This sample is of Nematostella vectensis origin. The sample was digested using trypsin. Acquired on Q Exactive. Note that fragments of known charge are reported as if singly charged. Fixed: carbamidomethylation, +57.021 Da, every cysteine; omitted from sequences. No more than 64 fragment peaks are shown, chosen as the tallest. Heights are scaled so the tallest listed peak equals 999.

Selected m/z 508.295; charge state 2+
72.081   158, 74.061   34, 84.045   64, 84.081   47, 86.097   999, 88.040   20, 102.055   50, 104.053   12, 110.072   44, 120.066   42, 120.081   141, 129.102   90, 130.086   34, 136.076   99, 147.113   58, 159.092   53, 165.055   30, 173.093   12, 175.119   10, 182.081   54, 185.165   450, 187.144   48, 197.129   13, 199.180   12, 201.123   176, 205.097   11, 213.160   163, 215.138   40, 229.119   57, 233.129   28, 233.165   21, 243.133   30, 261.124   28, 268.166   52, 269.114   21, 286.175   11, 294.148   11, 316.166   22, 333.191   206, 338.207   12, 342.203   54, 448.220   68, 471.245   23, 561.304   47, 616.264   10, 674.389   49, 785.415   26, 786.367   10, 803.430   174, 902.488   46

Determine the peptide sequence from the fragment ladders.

Precursor record: m/z 508.295 | charge 2+ | neutral mass 1014.575 Da.

y series (read from the C-terminus; start 19.018, water plus a proton):
y1 147.113: +128.095 = K
y2 333.191: +186.078 = W
y3 448.220: +115.029 = D
y4 561.304: +113.084 = L/I
y5 674.389: +113.085 = L/I
y6 803.430: +129.041 = E
Subtract the last y ion from the whole peptide (MH+): 212.15 = a gap, perhaps L/I + V

b series (read from the N-terminus; start 1.007, a proton):
b2 213.160: +212.153 = a gap, perhaps L/I + V
b3 342.203: +129.043 = E

Together the steps give [212.153 Da]ELLDWK, with each open stretch written as its mass. I and L are not distinguished.

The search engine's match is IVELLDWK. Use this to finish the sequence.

IV accounts for the 212.153 gap (calc. 212.152).
Its calculated mass is 1014.575 Da, and the precursor gives 1014.575.

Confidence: confident
Annotation: L/I immonium (86.097) | a2 (185.165) | y2 (333.191) | VE-CO internal (201.123) | y6 (803.430) | b2 (213.160) | V immonium (72.081) | y1-H2O (129.102) | y3 (448.220) | E-H2O immonium (84.045) | y1 (147.113) | VE internal (229.119) | b3 (342.203) | W immonium (159.092) | E immonium (102.055) | y5 (674.389) | K-NH3 immonium (84.081) | y4 (561.304) | EL-CO internal (215.138) | y1-NH3 (130.086) | EL internal (243.133) | y6-H2O (785.415) | ELLD internal (471.245) | y2-NH3 (316.166) | D immonium (88.040)